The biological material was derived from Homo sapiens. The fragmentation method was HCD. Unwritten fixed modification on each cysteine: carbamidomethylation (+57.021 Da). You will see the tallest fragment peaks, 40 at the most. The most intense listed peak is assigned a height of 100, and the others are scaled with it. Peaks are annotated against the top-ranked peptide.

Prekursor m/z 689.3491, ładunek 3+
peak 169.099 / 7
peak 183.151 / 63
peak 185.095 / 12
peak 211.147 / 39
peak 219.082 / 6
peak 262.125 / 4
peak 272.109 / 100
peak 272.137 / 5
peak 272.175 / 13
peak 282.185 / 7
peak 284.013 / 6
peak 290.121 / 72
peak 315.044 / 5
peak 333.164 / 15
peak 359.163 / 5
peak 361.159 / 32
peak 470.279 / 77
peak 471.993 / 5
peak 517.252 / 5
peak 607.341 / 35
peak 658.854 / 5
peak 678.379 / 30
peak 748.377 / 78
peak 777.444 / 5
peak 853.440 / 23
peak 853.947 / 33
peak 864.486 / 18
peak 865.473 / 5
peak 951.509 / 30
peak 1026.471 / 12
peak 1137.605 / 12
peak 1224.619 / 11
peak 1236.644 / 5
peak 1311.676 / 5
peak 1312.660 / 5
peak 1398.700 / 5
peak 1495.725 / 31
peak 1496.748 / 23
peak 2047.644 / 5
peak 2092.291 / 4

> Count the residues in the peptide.
Number of residues: 20.

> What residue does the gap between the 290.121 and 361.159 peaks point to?
The match is alanine (A): gap 71.038, residue mass 71.037.

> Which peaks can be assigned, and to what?
169.099 -> internal-AP | 183.151 -> internal-PL-CO | 185.095 -> internal-PS | 211.147 -> internal-PL | 219.082 -> internal-SM | 262.125 -> a3 | 272.109 -> b3-H2O | 272.175 -> y2 | 282.185 -> internal-APL | 290.121 -> b3 | 333.164 -> a4 | 359.163 -> internal-PSSS | 361.159 -> b4 | 470.279 -> y4 | 607.341 -> y5 | 678.379 -> y6 | 748.377 -> y14²⁺ | 777.444 -> y7 | 853.440 -> y16²⁺ | 853.947 -> y16²⁺ iso1 | 864.486 -> y8 | 951.509 -> y9 | 1137.605 -> y10 | 1224.619 -> y11 | 1311.676 -> y12 | 1398.700 -> y13 | 1495.725 -> y14

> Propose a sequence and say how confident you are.
ASMAPLPSSSWSSVAHPTPR
ID confidence: secure

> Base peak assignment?
m/z 272.109 is due to b3-H2O, that is, the first 3 residues (ASM), charge 1+ after loss of water.

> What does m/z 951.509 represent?
m/z: 951.509 | Ion: y9 | Description: the last 9 residues (SSVAHPTPR), charge 1+

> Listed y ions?
y2, y4, y5, y6, y7, y8, y9, y10, y11, y12, y13, y14 and y16.

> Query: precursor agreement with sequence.
Using the theoretical m/z of 689.3423, one obtains an error of +9.8 ppm.